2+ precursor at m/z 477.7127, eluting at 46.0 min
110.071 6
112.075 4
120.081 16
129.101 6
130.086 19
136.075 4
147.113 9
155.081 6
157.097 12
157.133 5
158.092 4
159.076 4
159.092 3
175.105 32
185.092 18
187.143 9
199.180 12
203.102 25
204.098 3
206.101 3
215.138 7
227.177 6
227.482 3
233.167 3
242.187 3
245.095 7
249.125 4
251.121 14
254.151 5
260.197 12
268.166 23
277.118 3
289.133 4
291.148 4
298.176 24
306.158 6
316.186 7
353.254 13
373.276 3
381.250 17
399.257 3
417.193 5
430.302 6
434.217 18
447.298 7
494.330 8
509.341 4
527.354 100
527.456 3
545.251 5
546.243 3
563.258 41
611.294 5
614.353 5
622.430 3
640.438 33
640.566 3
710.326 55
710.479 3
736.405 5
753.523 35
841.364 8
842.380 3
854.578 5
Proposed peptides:
1) [Acetyl]-AMFEQMR	secure
Modifications: acetylation on the N-terminus | Elemental formula: C40H63N11O12S2 | Theoretical neutral mass: 953.4099 Da | Bond coverage: 5 of 6 | Protein match: Eukaryotic translation initiation factor 3 subunit K (EIF3K, Q3T0V3) | Position in protein: 2-8 | Precursor neutral mass: 953.411 Da | Residues the ladder does not order: M6-R7
Peak annotations:
| m/z | ion |
|---|---|
| 120.08 | imm F |
| 158.09 | y1-NH3 |
| 245.10 | b2 |
| 289.13 | y2-NH3 |
| 306.16 | y2 |
| 417.19 | y3-NH3 |
| 434.22 | y3 |
| 545.25 | y4-H2O |
| 563.26 | y4 |
| 710.33 | y5 |
| 841.36 | y6 |

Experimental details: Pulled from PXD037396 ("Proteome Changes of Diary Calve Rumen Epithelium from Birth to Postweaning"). The specimen is from Bos taurus. Sample conditions: strain: Holstein; material: rumen epithelium. The protease used was trypsin. MS instrument: Q Exactive HF | fragmentation: HCD.